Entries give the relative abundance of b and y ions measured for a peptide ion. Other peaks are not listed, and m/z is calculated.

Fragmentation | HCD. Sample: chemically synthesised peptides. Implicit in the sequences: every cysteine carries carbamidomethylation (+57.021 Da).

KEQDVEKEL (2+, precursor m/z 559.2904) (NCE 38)
132.1019 43 y1
258.1448 57 b2
261.1445 11 y2
386.2034 25 b3
389.2395 46 y3
493.7431 36 b8²⁺
501.2303 43 b4
518.2820 18 y4
600.2988 50 b5
617.3505 7 y5
729.3414 100 b6
732.3774 7 y6
857.4363 32 b7
860.4360 4 y7
986.4789 7 b8
989.4786 14 y8

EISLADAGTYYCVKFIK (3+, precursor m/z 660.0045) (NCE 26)
147.1128 9 y1
243.1339 12 b2
260.1969 4 y2
330.1660 2 b3
407.2653 5 y3
535.3602 3 y4
560.7966 4 y8²⁺
611.3204 6 y9²⁺
634.4286 2 y5
639.8312 20 y10²⁺
675.3497 28 y11²⁺
732.8632 53 y12²⁺
768.3818 100 y13²⁺
794.4593 5 y6
824.9238 19 y14²⁺
868.4398 69 y15²⁺
957.5226 10 y7
1120.5859 8 y8
1221.6337 2 y9
1278.6552 7 y10
1349.6923 2 y11
1464.7191 2 y12
1535.7562 1 y13

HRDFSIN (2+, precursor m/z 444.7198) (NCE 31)
133.0608 80 y1
246.1448 8 y2
278.6350 15 b4²⁺
294.1673 10 b2
322.1510 65 b5²⁺
378.6930 6 b6²⁺
409.1942 17 b3
556.2626 14 b4
643.2947 100 b5
751.3734 5 y6
756.3787 22 b6

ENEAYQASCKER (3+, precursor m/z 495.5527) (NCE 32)
175.1190 23 y1
244.0928 15 b2
296.6472 4 y4²⁺
304.1616 10 y2
340.1632 13 y5²⁺
373.1354 2 b3
375.6818 30 y6²⁺
432.2565 11 y3
439.7111 37 y7²⁺
521.2427 100 y8²⁺
556.7613 42 y9²⁺
592.2872 15 y4
607.2358 1 b5
621.2826 24 y10²⁺
678.3041 4 y11²⁺
679.3192 49 y5
750.3563 84 y6
878.4149 22 y7
1041.4781 5 y8
1112.5153 1 y9

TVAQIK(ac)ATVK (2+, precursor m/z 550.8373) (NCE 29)
147.1128 4 y1
201.1234 47 b2
246.1812 2 y2
272.1605 9 b3
347.2289 4 y3
351.2314 1 y6²⁺
400.2191 4 b4
415.2607 4 y7²⁺
418.2660 9 y4
450.7793 12 y8²⁺
500.3135 1 y9²⁺
513.3031 2 b5
588.3715 28 y5
701.4556 38 y6
754.4457 2 b7
829.5142 22 y7
900.5513 100 y8
999.6197 1 y9

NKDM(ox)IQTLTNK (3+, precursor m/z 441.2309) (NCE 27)
147.1128 12 y1
238.1474 3 y4²⁺
243.1452 8 b2
253.1074 19 b4²⁺
261.1557 19 y2
309.6494 7 b5²⁺
358.1721 10 b3
362.2034 50 y3
373.6787 6 b6²⁺
424.2025 11 b7²⁺
475.2875 22 y4
505.2075 81 b4
531.2684 3 b9²⁺
540.2737 3 y9²⁺
576.3351 100 y5
604.3212 11 y10²⁺
618.2916 28 b5
704.3937 26 y6
746.3502 4 b6
817.4778 4 y7
847.3978 3 b7